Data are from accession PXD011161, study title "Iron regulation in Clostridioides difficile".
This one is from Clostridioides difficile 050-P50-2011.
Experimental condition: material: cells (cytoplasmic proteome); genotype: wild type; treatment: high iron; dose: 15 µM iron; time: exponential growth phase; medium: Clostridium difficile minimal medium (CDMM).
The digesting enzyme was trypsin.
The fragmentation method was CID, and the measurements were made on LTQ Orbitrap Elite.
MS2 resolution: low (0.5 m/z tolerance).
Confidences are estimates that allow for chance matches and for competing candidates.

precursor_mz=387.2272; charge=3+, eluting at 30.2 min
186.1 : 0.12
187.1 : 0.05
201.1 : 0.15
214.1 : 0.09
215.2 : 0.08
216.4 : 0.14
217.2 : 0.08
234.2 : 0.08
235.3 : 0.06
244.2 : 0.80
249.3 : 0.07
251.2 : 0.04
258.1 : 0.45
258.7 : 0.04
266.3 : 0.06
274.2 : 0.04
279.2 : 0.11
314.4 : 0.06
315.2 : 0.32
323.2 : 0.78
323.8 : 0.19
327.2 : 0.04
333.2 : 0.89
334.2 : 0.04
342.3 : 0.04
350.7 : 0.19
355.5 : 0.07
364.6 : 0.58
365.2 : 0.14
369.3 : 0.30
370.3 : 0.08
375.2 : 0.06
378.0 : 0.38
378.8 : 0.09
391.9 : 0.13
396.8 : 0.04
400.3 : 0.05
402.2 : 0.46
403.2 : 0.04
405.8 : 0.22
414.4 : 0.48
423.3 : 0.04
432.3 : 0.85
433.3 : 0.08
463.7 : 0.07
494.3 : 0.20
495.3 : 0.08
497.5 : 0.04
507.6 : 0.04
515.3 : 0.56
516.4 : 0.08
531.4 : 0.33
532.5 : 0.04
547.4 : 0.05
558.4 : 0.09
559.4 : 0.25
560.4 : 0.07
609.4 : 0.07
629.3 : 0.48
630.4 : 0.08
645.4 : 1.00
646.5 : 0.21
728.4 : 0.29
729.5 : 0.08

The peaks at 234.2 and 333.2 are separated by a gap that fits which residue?
The difference is 99.0, which corresponds to valine (V), residue mass 99.1.

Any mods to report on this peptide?
The answer is no.

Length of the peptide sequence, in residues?
The peptide has 11 residues.

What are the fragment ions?
234.2	y2
333.2	y3
432.3	y4
531.4	y5
266.3	y5^2
645.4	y6
323.2	y6^2
186.1	b2
402.2	b4
515.3	b5
258.1	b5^2
629.3	b6
315.2	b6^2
728.4	b7
364.6	b7^2
414.4	b8^2
463.7	b9^2
403.2	b4 iso1
433.3	y4 iso1
532.5	y5 iso1
630.4	b6 iso1
646.5	y6 iso1
729.5	b7 iso1

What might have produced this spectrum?
KGDTINVVVSK 0.99

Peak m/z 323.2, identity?
The peak at m/z 323.2 comes from y6^2, that is, the last 6 residues (NVVVSK), charge 2+.

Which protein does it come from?
non-specific serine/threonine protein kinase (pknB, A0A9P3WRT1), residues 463 to 473 (other genes whose proteins hold it: 3).

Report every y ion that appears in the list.
y2, y3, y4, y5 and y6.